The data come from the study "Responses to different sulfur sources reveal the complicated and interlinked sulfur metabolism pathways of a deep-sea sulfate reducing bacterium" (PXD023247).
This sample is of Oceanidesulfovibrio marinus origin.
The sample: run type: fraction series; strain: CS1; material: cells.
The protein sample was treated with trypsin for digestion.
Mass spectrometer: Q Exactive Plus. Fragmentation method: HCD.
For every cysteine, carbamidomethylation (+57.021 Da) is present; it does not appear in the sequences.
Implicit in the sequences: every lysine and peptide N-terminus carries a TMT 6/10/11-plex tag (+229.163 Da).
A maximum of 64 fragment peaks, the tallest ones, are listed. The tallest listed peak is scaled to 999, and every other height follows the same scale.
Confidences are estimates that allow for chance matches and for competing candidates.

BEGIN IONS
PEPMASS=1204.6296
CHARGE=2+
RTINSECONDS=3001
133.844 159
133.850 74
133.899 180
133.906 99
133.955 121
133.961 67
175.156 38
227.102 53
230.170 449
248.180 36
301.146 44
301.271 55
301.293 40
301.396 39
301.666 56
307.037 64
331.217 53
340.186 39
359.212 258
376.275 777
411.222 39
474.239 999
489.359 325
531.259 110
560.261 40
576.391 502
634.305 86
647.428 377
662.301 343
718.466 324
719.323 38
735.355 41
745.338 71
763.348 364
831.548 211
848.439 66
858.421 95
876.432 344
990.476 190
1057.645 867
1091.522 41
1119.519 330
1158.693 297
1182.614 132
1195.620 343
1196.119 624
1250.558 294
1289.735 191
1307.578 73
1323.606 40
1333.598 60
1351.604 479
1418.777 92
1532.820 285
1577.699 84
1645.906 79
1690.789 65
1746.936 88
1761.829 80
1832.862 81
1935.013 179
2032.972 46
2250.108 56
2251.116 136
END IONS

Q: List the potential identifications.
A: EN(+0.98)GMTINEMTPELAASLK
Posterior probability: 0.99

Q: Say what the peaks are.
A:
y(1)	376.28
y(2)	489.36
y(3)	576.39
y(4)	647.43
y(5)	718.47
y(6)	831.55
y(8)	1057.65
y(9)	1158.69
y(10)	1289.74
y(11)	1418.78
y(12)	1532.82
y(13)	1645.91
y(14)	1746.94
y(16)	1935.01
b(1)	359.21
b(2)	474.24
b(3)	531.26
b(4)	662.30
b(5)	763.35
b(6)	876.43
b(7)	990.48
b(8)	1119.52
b(9)	1250.56
b(10)	1351.60
b(12)	1577.70
b(13)	1690.79
b(14)	1761.83
b(15)	1832.86
b(17)	2032.97
b(5)-H2O	745.34
b(6)-H2O	858.42
b(10)-H2O	1333.60
a(1)	331.22
a(4)	634.31
a(5)	735.36
a(6)	848.44
a(8)	1091.52
a(10)	1323.61
precursor-H2O++	1195.62
precursor-NH3++	1196.12
internal PE	227.10
internal PEL	340.19
internal PELA	411.22
tag ion	230.17

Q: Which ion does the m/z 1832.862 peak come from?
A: It is b(15) at m/z 1832.862: the first 15 residues (ENGMTINEMTPELAA), charge 1+.

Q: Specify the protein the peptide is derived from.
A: ABC transporter substrate-binding protein (DQK91_16210, A0A6P1ZEA1), residues 280 to 297.

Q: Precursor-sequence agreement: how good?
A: Calc. m/z 1204.6263, error +2.7 ppm.

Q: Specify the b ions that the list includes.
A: b1, b2, b3, b4, b5, b6, b7, b8, b9, b10, b12, b13, b14, b15 and b17.